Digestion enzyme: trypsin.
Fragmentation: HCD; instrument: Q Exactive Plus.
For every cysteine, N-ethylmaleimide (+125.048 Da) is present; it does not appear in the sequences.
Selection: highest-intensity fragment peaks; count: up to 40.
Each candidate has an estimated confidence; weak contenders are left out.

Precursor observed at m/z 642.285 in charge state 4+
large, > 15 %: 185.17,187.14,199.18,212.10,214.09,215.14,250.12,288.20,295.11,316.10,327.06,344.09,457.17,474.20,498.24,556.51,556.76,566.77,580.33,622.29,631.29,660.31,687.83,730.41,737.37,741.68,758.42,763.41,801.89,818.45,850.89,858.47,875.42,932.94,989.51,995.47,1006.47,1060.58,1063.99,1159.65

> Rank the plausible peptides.
DCPNFDFEVIEHPTHGSCIR (prob. 99%)

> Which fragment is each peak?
{"int(PN)": 212.10, "y3-NH3++": 250.12, "y2": 288.20, "a2": 316.10, "b2": 344.09, "int(PNFD)": 474.20, "y8++": 498.24, "y18++++": 556.51, "y18++++ M+1": 556.76, "y9++": 566.77, "y10++": 631.29, "y5": 660.31, "y11++": 687.83, "y12++": 737.37, "y18+++": 741.68, "y13++": 801.89, "y14++": 875.42, "y15++": 932.94, "y8": 995.47, "y16++": 1006.47}